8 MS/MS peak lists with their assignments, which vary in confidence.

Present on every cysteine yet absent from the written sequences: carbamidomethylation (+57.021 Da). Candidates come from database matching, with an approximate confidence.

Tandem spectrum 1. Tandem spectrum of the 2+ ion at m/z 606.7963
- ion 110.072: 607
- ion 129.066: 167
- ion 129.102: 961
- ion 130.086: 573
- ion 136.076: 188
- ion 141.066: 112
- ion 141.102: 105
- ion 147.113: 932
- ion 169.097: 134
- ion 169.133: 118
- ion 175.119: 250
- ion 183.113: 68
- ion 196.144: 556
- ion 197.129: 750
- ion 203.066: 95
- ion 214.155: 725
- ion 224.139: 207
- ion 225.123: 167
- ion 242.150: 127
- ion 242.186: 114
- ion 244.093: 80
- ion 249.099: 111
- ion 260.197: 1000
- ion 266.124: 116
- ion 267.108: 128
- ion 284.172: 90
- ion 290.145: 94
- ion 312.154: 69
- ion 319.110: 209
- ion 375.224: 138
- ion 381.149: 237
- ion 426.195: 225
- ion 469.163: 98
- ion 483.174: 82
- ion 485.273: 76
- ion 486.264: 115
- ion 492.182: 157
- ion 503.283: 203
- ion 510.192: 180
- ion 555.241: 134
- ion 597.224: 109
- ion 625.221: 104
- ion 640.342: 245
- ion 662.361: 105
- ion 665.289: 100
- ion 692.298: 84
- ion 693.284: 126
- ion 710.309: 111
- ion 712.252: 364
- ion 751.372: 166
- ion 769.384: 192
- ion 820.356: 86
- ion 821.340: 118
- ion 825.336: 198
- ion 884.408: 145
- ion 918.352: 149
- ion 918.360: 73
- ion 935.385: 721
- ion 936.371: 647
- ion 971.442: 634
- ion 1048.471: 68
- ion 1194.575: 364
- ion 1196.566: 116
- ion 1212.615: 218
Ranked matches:
- QLSDEHQDLK, probability 99%
Chemical formula: C50H81N15O20
Cleavage: one end was not made by the enzyme
Residues the ladder does not order: Q1-L2
Fragment ions:
ion	m/z
imm(H)	110.07
y1-H2O	129.10
y1-NH3	130.09
y1	147.11
internal-SD	203.07
a2	214.16
b2-H2O	224.14
b2-NH3	225.12
b2	242.15
y2-H2O	242.19
internal-QD	244.09
internal-EH-H2O	249.10
y2	260.20
internal-HQ	266.12
internal-EH	267.11
b3-NH3	312.15
y3	375.22
internal-HQD	381.15
b4-H2O	426.20
y4-H2O	485.27
y4	503.28
internal-DEHQ	510.19
b5-H2O	555.24
y5	640.34
b6-H2O	692.30
b6-NH3	693.28
b6	710.31
y6-H2O	751.37
y6	769.38
b7-H2O	820.36
b7-NH3	821.34
y7	884.41
b8-H2O	935.39
b8-NH3	936.37
y8	971.44
b9-H2O	1048.47

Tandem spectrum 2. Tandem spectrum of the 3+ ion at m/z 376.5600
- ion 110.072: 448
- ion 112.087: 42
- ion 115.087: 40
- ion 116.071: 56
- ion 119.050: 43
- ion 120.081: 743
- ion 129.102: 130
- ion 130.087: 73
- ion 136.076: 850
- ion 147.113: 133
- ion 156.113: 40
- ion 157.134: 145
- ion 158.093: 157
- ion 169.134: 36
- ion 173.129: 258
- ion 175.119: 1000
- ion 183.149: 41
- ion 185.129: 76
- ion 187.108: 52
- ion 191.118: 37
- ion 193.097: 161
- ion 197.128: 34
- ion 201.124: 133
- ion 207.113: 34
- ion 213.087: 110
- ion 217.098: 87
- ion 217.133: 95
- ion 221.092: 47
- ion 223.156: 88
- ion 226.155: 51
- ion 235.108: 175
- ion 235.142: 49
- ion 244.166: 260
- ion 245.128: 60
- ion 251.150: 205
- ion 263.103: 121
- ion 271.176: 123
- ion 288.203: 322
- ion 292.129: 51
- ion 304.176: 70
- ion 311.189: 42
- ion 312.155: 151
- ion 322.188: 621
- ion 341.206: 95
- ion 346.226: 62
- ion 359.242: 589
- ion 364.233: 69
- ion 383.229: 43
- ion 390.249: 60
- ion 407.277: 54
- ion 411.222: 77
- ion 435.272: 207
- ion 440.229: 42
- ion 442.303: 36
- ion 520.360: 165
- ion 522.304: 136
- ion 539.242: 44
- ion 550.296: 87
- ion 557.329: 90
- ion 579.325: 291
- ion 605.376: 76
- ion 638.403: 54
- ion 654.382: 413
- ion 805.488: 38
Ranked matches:
- ALHLIGYALR picked at isotope +1, probability 90%
Chemical formula: C53H87N15O12
Residues the ladder does not order: A1-L2
Fragment ions:
ion	m/z
imm(H)	110.07
imm(R-NH3)	112.09
imm(Y)	136.08
a2	157.13
y1-NH3	158.09
y1	175.12
b2	185.13
internal-GY-CO	193.10
internal-YA-CO	207.11
internal-GY	221.09
internal-LH-CO	223.16
internal-YA	235.11
internal-LH	251.15
y2-NH3	271.18
y2	288.20
internal-GYA	292.13
b3-H2O	304.18
b3	322.19
y3	359.24
internal-LHL	364.23
a4	407.28
b4	435.27
y4	522.30
y5	579.33
b6	605.38
y7	805.49

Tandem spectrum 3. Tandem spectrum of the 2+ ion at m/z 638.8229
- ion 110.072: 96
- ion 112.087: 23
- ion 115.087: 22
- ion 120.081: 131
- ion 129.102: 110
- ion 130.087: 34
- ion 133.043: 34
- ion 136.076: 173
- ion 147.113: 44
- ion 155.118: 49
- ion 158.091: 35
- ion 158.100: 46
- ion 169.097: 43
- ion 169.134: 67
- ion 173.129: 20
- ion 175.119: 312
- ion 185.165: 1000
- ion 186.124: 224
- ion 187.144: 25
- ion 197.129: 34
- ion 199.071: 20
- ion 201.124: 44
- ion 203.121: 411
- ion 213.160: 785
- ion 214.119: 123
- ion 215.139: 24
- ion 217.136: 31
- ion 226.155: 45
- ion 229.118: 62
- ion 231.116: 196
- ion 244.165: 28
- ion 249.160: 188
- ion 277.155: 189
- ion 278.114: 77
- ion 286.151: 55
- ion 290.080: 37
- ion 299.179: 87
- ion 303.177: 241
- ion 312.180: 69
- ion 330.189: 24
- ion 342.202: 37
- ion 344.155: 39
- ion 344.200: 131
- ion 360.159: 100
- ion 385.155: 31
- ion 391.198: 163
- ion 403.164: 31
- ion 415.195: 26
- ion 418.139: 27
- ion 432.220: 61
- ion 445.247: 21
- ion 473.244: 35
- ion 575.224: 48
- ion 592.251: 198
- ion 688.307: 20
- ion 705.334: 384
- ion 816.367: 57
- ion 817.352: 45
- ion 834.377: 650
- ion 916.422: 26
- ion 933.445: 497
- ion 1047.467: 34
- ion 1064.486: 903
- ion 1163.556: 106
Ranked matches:
- IVMVELCEQR, probability 99%
Chemical formula: C53H93N15O17S2
Cleavage: one end was not made by the enzyme
Residues the ladder does not order: none
Fragment ions:
ion	m/z
imm(R-NH3)	112.09
imm(C(cam))	133.04
y1-NH3	158.09
y1	175.12
a2	185.17
internal-VE-CO	201.12
internal-VM-CO	203.12
b2	213.16
internal-VE	229.12
internal-VM	231.12
y2-NH3	286.15
internal-CE	290.08
y2	303.18
internal-VEL	342.20
b3	344.20
internal-MVE	360.16
internal-ELC-H2O	385.16
internal-ELC	403.16
y3-NH3	415.20
internal-CEQ	418.14
y3	432.22
internal-MVEL	473.24
y4-NH3	575.22
y4	592.25
y5-NH3	688.31
y5	705.33
y6-H2O	816.37
y6-NH3	817.35
y6	834.38
y7-NH3	916.42
y7	933.45
y8-NH3	1047.47
y8	1064.49
y9	1163.56

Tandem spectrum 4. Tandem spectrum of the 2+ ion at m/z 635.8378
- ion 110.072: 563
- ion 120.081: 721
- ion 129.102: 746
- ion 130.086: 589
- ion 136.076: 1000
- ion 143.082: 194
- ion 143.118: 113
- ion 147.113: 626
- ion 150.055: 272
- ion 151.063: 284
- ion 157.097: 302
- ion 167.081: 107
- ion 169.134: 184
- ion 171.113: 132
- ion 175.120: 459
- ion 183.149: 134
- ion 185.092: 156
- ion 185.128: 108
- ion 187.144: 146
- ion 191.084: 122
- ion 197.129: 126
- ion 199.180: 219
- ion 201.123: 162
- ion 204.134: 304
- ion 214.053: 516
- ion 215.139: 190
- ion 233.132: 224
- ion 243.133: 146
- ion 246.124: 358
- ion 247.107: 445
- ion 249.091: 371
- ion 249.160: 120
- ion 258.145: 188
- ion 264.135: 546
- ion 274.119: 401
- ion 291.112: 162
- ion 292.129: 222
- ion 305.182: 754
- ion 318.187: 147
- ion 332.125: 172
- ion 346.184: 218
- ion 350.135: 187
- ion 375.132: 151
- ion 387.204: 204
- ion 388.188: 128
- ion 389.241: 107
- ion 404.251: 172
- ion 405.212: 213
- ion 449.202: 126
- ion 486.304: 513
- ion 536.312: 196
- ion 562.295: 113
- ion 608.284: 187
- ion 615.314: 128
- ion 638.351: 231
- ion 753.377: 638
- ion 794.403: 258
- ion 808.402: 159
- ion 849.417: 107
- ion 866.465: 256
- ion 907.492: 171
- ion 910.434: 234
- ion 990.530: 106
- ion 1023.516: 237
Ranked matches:
- QYLIN[+0.9840]SFVTGK, probability 99%
Chemical formula: C59H91N13O18
Residues the ladder does not order: Q1-Y2, S6-F7
Fragment ions:
ion	m/z
imm(F)	120.08
y1-H2O	129.10
y1-NH3	130.09
imm(Y)	136.08
y1	147.11
internal-VT	201.12
y2	204.13
internal-VTG	258.15
a2	264.14
b2-H2O	274.12
b2	292.13
y3	305.18
internal-N[+0.9840]SF-H2O	332.13
internal-N[+0.9840]SF	350.14
b3-H2O	387.20
b3-NH3	388.19
y4	404.25
b3	405.21
internal-N[+0.9840]SFV	449.20
b5-H2O	615.31
y6	638.35
y7	753.38
b7-H2O	849.42
y8	866.47

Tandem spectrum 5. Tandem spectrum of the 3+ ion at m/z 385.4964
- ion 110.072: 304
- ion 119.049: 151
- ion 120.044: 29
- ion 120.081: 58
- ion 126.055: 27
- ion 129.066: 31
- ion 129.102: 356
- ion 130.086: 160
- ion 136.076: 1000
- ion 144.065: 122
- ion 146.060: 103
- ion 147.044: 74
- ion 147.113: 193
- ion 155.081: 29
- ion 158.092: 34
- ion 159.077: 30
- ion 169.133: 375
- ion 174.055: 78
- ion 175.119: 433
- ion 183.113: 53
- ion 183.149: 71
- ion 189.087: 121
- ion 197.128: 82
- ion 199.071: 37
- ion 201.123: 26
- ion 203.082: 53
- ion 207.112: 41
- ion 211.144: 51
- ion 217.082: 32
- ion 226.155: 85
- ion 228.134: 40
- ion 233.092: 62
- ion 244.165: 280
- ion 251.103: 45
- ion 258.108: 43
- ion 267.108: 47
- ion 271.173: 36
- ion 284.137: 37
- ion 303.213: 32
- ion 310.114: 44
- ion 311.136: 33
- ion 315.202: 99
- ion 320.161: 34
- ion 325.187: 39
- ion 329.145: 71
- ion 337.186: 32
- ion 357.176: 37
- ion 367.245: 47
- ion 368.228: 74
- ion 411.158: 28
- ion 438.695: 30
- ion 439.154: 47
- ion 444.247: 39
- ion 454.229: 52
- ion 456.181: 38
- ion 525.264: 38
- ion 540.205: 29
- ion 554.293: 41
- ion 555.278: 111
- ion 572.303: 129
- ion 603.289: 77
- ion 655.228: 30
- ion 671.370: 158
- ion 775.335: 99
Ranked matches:
- YDTGDHEW[+3.9949]K, probability 75%
Fragment ions:
ion	m/z
imm(H)	110.07
y1-H2O	129.10
y1-NH3	130.09
imm(Y)	136.08
y1	147.11
a2	251.10
internal-GDH	310.11
y2-NH3	320.16
y2	337.19
internal-TGDH	411.16
y7++	438.70
internal-GDHE	439.15
y4	603.29
y6	775.34

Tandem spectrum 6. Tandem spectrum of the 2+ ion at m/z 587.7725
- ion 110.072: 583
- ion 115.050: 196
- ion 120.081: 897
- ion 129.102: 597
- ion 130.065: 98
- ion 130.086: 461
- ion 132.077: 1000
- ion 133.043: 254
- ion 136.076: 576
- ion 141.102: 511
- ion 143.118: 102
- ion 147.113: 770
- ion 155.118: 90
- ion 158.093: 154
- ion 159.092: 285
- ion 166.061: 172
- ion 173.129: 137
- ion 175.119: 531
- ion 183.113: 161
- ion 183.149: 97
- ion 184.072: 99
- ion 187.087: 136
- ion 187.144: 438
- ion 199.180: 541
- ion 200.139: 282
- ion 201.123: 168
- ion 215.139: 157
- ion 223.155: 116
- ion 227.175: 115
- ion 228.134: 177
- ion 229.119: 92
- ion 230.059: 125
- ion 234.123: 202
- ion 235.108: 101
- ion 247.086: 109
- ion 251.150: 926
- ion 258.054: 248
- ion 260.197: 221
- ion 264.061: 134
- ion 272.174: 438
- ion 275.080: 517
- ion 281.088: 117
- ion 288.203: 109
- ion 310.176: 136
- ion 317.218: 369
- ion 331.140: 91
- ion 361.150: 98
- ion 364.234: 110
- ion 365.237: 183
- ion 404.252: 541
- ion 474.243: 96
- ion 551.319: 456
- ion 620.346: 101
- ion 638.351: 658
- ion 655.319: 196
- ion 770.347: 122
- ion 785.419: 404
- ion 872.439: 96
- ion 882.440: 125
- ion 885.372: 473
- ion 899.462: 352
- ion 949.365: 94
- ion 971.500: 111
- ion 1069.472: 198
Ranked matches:
- NCNFSFSGLK picked at isotope +1, probability 99%
Chemical formula: C51H76N14O16S
Residues the ladder does not order: N1-C2
Fragment ions:
ion	m/z
imm(F)	120.08
y1-H2O	129.10
y1-NH3	130.09
imm(C(cam))	133.04
y1	147.11
a2	247.09
b2-NH3	258.05
y2	260.20
b2	275.08
y3	317.22
y4	404.25
y5	551.32
y6-H2O	620.35
y6	638.35
y7	785.42
y8-NH3	882.44
y8	899.46

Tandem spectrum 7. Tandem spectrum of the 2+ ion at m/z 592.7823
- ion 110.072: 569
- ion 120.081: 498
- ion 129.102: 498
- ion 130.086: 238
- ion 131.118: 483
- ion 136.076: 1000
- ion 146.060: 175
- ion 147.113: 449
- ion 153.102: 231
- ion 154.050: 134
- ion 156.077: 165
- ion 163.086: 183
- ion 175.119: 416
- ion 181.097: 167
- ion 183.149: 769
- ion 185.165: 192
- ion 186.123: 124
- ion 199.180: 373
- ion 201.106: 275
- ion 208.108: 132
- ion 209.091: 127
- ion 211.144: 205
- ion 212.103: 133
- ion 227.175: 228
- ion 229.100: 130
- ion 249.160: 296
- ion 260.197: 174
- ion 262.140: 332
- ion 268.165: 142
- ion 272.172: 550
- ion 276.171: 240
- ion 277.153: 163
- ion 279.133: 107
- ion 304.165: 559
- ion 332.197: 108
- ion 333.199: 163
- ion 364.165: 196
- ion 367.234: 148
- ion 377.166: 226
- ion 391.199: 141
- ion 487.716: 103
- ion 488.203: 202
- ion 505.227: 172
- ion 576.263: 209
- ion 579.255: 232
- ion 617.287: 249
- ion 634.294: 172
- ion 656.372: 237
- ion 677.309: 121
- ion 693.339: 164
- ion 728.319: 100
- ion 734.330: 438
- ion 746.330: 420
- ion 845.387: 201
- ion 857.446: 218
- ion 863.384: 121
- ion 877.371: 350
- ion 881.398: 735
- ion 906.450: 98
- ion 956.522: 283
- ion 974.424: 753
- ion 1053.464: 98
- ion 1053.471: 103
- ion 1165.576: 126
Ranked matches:
- LW[+3.9949]FGTAQDDK, probability 90%
Chemical formula: C53H77N13O18
Residues the ladder does not order: L1-W2
Fragment ions:
ion	m/z
imm(F)	120.08
y1-H2O	129.10
y1-NH3	130.09
y1	147.11
y2	262.14
a2	276.17
b2	304.17
y3	377.17
y4-NH3	488.20
y4	505.23
y5	576.26
y6	677.31
y7	734.33
y8-H2O	863.38
y8	881.40
y9-H2O	1053.46

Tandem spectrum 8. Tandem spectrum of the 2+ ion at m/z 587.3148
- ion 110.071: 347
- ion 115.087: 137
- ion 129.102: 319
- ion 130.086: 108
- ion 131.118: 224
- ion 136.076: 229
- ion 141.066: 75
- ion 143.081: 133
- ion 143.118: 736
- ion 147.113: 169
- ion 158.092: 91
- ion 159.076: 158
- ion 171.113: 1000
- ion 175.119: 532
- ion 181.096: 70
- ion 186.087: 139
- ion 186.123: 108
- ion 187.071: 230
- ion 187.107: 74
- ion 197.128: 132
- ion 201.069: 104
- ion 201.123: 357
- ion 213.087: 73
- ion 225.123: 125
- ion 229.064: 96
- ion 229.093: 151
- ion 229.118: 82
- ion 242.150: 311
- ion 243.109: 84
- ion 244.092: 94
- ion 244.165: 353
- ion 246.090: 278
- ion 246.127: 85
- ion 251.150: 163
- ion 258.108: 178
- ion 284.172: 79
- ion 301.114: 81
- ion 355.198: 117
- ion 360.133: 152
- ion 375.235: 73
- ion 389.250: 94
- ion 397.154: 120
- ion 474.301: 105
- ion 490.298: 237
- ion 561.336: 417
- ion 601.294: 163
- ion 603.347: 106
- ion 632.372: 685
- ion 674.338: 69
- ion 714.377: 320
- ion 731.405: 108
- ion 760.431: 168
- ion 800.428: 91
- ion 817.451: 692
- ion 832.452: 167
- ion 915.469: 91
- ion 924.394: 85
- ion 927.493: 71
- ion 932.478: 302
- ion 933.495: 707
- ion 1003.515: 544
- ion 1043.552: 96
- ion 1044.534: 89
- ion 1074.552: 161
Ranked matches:
- VAADGQAATTLR, probability 99%
Chemical formula: C48H84N16O18
Cleavage: one end was not made by the enzyme
Residues the ladder does not order: T10-L11
Fragment ions:
ion	m/z
internal-AA-CO	115.09
internal-AA	143.08
a2	143.12
y1-NH3	158.09
internal-AD-CO	159.08
b2	171.11
y1	175.12
internal-GQ	186.09
internal-AD	187.07
b3	242.15
internal-ADG	244.09
internal-AAD	258.11
internal-DGQ	301.11
y3	389.25
y4	490.30
y5	561.34
y6	632.37
y7	760.43
y8-NH3	800.43
y8	817.45
y9	932.48
y10	1003.52
y11	1074.55

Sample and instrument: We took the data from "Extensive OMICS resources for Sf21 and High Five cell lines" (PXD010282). Species listed for the study: Spodoptera frugiperda and Trichoplusia ni. Proteogenomic resource study building genome assemblies and gene predictions for the insect cell lines Sf21 (Spodoptera frugiperda) and High Five (Trichoplusia ni). Deep proteomes of each cell line were acquired to validate predicted genes; there is no experimental treatment. Digested with trypsin. Where isotope peaks gave a fragment's charge, it was converted to its singly charged m/z.